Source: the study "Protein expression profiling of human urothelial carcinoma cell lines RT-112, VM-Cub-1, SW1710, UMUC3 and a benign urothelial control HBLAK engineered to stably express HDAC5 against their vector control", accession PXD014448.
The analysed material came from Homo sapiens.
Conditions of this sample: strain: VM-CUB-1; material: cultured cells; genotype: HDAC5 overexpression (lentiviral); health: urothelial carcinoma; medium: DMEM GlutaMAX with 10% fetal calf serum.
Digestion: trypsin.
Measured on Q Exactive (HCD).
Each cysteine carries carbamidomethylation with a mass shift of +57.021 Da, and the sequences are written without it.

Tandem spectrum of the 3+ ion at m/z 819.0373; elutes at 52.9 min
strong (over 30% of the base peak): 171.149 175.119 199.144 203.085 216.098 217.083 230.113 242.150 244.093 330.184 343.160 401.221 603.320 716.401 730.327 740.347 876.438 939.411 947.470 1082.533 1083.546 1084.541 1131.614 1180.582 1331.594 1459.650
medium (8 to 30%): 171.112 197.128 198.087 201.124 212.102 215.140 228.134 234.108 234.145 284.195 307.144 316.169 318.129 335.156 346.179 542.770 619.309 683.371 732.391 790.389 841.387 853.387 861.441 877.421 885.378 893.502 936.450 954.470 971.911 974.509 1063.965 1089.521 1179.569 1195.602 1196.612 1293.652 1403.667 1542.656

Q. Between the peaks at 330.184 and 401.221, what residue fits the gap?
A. With a residue mass of 71.037, alanine (A) matches the gap of 71.037.

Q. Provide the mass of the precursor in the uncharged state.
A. 2454.090 Da, from (m/z − 1.00728) × 3.

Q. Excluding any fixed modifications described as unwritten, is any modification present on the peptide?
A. Yes. What should be reported: oxidation on M9.

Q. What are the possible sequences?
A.
#1 VVMALGDYM[Oxidation]GASCHACIGGTNVR (prob. 0.99)

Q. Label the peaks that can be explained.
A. 171.149 a2; 175.119 y1; 198.087 int. GAS-18; 199.144 b2; 216.098 int. GAS; 228.134 int. IGG; 242.150 int. ALG; 316.169 int. MAL; 330.184 b3; 401.221 b4; 542.770 y10^2; 603.320 y6; 716.401 y7; 730.327 y14^2; 876.438 y8; 885.378 y16^2; 947.470 y9; 1331.594 y12; 1459.650 y14

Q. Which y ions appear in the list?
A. y1, y6, y7, y8, y9, y10, y12, y14 and y16.

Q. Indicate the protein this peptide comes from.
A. Eukaryotic initiation factor 4A-I (EIF4A1, P60842), residues 119 to 141.

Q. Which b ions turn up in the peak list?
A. b2, b3 and b4.

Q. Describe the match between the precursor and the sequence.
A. theoretical_mz=819.0377; error=-0.5 ppm.